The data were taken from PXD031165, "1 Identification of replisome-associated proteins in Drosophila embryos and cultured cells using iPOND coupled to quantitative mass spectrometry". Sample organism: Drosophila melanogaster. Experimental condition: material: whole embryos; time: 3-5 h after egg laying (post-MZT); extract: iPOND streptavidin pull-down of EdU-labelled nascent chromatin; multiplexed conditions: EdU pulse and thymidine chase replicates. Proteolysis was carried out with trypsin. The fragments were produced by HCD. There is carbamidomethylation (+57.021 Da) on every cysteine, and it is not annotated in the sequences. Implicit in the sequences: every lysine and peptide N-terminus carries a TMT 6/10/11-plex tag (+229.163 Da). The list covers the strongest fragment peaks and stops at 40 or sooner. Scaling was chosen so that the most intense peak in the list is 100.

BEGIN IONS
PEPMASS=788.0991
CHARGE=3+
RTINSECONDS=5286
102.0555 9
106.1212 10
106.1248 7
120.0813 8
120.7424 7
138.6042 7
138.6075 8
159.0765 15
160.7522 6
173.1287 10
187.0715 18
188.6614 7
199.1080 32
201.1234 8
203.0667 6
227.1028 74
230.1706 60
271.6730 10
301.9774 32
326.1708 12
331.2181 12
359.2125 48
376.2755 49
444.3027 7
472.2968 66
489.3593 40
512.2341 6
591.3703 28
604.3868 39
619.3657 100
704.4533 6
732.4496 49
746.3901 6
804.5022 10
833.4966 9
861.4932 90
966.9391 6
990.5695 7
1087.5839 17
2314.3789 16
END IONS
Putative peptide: ELFIEPEVADADSIDLK (prob. 99%)
Molecular formula: C101[13C]8H174N20[15N]2O35 | Monoisotopic mass: 2361.2721 Da | Precursor mass error: +1.4 ppm | Matched intensity: 87% | Cleavages seen: 11 of 16 | Protein's organism: Drosophila melanogaster | Measured neutral mass: 2361.275 Da | Stretches of unproven order: P6-E7, V8-D10, A11-D12, S13-I14
Marked peaks:
102.06,immonium E
120.08,immonium F
159.08,int. AD-CO
173.13,int. SI-CO
187.07,int. AD
199.11,int. EP-CO
201.12,int. SI
203.07,int. DS
227.10,int. EP
230.17,intact tag
326.17,int. PEV
331.22,a(1)
359.21,b(1)
376.28,y(1)
444.30,a(2)
472.30,b(2)
489.36,y(2)
512.23,int. PEVAD
591.37,a(3)
604.39,y(3)
619.37,b(3)
704.45,a(4)
732.45,b(4)
804.50,y(5)
833.50,a(5)
861.49,b(5)
990.57,y(7)
1087.58,b(7)